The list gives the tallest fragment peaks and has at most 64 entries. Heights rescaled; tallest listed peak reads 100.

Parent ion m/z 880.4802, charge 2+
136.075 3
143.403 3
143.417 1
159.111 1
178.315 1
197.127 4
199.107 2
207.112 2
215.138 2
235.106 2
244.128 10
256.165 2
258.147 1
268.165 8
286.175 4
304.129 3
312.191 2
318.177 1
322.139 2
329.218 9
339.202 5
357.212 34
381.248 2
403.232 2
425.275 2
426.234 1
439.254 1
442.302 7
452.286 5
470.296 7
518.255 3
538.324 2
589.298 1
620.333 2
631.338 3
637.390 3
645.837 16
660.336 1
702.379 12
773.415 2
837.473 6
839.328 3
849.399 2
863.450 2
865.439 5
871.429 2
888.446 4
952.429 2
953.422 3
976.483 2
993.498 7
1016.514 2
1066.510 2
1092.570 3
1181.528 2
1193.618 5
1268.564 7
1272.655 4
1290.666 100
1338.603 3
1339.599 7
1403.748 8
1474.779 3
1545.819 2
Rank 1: ITAALPTVQYAIDQGAK (0.99)
Chemical formula: C79H130N20O25; Intensity explained: 80%; Bond coverage: 12 of 16; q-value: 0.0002; Observed mass: 1758.946 Da; Stretches of unproven order: I1-T2, Q14-K17
Fragment ions:
1290.666 → y12
357.212 → b4
645.837 → y12²⁺
702.379 → y7
244.128 → internal TAA
329.218 → a4
268.165 → b3-H2O
1403.748 → y13
470.296 → b5
442.302 → a5
993.498 → y9
339.202 → b4-H2O
865.439 → y8
452.286 → b5-H2O
1193.618 → y11
1272.655 → y12-H2O
286.175 → b3
197.127 → b2-H2O
631.338 → y6
1092.570 → y10
1474.779 → y14
518.255 → y5
136.075 → imm. Y
215.138 → b2
312.191 → internal LPT
1545.819 → y15
235.106 → internal YA
773.415 → y15²⁺
403.232 → y4
199.107 → internal PT
256.165 → internal AAL
207.112 → internal YA-CO
660.336 → internal PTVQYA
589.298 → internal PTVQY
426.234 → internal PTVQ
258.147 → y3-NH3

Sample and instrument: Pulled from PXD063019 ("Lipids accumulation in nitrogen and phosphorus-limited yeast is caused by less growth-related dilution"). The study covers Yarrowia lipolytica and Rhodotorula toruloides. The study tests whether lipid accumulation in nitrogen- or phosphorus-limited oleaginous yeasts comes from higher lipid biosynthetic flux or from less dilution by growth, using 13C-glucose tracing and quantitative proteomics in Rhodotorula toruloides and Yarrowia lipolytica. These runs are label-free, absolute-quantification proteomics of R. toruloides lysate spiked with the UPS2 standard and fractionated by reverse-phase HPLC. Experimental condition: strain: IFO0880; material: cells; method: label-free data-dependent acquisition, Orbitrap Fusion Lumos. Enzyme: trypsin. Precursor fragmentation: HCD.